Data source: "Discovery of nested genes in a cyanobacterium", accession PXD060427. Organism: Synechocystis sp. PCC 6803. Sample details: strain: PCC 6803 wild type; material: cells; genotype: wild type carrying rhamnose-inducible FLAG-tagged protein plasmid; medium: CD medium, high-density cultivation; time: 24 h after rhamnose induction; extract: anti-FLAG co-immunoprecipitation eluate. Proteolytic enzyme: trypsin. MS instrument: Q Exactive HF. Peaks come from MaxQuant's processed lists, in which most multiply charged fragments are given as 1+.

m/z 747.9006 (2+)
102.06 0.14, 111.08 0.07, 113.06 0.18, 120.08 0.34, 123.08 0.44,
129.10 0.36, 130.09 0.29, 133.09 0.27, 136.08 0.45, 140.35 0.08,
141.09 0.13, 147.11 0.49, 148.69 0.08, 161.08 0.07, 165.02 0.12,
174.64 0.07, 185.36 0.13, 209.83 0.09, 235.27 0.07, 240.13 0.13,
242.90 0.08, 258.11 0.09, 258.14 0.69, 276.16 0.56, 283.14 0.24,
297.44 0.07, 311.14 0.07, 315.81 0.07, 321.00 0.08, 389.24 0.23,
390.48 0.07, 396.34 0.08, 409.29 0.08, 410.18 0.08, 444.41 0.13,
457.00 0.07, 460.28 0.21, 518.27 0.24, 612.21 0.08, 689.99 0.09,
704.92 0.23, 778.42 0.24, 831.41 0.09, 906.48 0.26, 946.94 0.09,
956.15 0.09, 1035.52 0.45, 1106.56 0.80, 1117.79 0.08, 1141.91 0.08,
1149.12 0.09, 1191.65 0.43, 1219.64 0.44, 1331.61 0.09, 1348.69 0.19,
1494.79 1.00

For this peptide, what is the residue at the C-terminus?
K = lysine.

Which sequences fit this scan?
DRFLFVQEAIEK (confidence 98%)

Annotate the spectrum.
m/z 147.11: y(1)
m/z 276.16: y(2)
m/z 389.24: y(3)
m/z 460.28: y(4)
m/z 778.42: b(6)
m/z 906.48: b(7)
m/z 1035.52: b(8)
m/z 518.27: b(8)²⁺
m/z 1106.56: b(9)
m/z 1219.64: b(10)
m/z 1348.69: b(11)
m/z 129.10: y(1)-H2O
m/z 130.09: y(1)-NH3
m/z 258.14: y(2)-H2O
m/z 1191.65: a(10)
m/z 1494.79: precursor
m/z 258.11: internal QE
m/z 102.06: immonium E
m/z 120.08: immonium F

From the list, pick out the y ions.
y1, y2, y3 and y4.